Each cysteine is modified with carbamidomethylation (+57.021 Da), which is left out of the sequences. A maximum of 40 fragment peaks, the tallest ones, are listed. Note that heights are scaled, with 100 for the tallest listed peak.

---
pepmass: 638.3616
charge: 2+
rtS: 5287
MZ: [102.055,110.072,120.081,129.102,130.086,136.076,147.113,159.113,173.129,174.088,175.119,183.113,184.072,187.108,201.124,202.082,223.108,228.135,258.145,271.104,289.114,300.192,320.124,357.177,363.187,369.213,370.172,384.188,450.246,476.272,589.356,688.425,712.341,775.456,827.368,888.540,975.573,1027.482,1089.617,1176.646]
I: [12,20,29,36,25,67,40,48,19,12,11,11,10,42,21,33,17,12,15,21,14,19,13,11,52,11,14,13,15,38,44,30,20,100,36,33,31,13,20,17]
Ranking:
- VSNSLSVLLSEK	0.99
Mods: none
Chemical formula: C55H98N14O20
Calculated monoisotopic mass: 1274.7082 Da
Precursor error: +0.4 ppm
Intensity explained: 72%
From protein: Eukaryotic translation initiation factor 3 subunit J (EIF3J, A0A8C4HWV0)
Protein positions: 192-203
Precursor neutral mass: 1274.709 Da
Order taken from the database: S10-E11
Fragment annotation: 102.055 = imm E, 129.102 = y1-H2O, 130.086 = y1-NH3, 147.113 = y1, 159.113 = a2, 173.129 = int. SL-CO, 174.088 = int. SN-CO, 183.113 = int. SL-H2O, 184.072 = int. SN-H2O, 187.108 = b2, 201.124 = int. SL, 202.082 = int. SN, 258.145 = y2-H2O, 271.104 = int. SNS-H2O, 289.114 = int. SNS, 300.192 = int. LSV, 363.187 = y3, 370.172 = b4-H2O, 476.272 = y4, 589.356 = y5, 688.425 = y6, 775.456 = y7, 888.540 = y8, 975.573 = y9, 1089.617 = y10, 1176.646 = y11

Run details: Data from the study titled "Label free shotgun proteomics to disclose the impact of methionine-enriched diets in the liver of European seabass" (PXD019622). Organism(s): Dicentrarchus labrax. Experimental condition: material: liver; time: 85 days of feeding. Peptides were produced with trypsin as the protease. The instrument was Q Exactive.